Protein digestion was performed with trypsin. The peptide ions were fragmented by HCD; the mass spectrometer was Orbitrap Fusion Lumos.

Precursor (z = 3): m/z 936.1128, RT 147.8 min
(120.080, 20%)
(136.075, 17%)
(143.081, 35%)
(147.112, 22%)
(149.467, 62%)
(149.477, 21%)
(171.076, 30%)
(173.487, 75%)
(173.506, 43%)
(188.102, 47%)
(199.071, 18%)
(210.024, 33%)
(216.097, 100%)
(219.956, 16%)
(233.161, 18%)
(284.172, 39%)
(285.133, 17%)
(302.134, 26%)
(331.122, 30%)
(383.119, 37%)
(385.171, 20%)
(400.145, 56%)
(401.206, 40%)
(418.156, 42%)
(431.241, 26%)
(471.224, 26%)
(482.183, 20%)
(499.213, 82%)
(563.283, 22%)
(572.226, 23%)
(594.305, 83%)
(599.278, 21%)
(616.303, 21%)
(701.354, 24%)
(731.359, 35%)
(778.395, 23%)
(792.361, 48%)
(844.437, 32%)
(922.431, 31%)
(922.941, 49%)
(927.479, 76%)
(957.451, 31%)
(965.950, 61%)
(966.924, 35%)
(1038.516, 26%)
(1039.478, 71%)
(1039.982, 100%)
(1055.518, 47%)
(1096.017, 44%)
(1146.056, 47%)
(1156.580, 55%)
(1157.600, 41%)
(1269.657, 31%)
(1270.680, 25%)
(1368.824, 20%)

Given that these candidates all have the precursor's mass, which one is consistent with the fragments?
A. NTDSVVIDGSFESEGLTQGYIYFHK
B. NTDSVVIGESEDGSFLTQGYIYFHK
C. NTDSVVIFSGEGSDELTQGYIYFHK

Choice C, NTDSVVIFSGEGSDELTQGYIYFHK.

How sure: 0.99
Fragment assignments:
120.080	F immonium
136.075	Y immonium
147.112	y1
188.102	a2
199.071	b2-NH3
216.097	b2
284.172	y2
285.133	internal-FH
302.134	internal-DSV
331.122	b3
400.145	b4-H2O
401.206	internal-DSVV
418.156	b4
431.241	y3
499.213	b5-H2O
594.305	y4
599.278	b6-NH3
616.303	b6
792.361	y13-NH3²⁺
922.431	y16²⁺
927.479	y7
965.950	y17²⁺
1038.516	y8-NH3
1039.478	y18²⁺
1039.982	y18²⁺ 13C
1055.518	y8
1096.017	y19²⁺
1156.580	y9
1269.657	y10